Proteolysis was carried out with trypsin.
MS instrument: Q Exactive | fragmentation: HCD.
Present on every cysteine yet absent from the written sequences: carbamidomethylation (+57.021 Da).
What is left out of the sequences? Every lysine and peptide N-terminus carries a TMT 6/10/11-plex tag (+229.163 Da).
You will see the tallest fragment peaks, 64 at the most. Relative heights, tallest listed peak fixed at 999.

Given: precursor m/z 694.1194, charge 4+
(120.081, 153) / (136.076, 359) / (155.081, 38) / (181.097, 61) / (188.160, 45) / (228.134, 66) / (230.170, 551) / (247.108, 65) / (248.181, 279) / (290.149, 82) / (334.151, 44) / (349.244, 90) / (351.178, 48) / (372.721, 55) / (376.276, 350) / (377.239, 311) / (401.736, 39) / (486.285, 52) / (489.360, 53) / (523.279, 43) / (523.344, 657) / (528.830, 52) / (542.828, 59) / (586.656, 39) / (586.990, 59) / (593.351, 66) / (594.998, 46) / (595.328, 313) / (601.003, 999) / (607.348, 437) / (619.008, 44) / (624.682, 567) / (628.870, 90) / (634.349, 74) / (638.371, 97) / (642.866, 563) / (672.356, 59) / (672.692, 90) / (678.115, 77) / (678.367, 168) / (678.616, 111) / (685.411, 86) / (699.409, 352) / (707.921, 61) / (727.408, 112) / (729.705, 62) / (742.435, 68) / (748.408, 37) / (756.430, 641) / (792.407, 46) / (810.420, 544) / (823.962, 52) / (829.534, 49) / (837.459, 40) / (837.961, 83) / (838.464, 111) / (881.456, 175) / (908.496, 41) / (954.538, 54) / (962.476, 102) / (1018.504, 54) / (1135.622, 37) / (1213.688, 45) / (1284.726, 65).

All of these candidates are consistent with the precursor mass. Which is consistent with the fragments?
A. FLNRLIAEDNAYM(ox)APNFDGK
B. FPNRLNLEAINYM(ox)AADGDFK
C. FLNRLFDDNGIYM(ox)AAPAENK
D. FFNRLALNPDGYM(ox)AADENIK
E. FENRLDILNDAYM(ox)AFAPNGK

Pick B, FPNRLNLEAINYM(ox)AADGDFK.

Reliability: 90%
Annotation: immonium F (120.081), immonium Y (136.076), internal-LN (228.134), tag ion (230.170), a1 (349.244), b4^2 (372.721), y1 (376.276), b1 (377.239), b6^2 (486.285), y2 (523.344), b7^2 (542.828), internal-PNRLN (595.328), b8^2 (607.348), b9-NH3^2 (634.349), y3 (638.371), b9^2 (642.866), precursor-CH4SO^4 (678.115), y4-NH3 (678.367), b10^2 (699.409), b4-NH3 (727.408), b11^2 (756.430), y5-H2O (792.407), y5 (810.420), b12^2 (837.961), b12^2 iso1 (838.464), y6 (881.456), b6-NH3 (954.538), b8 (1213.688), b9 (1284.726)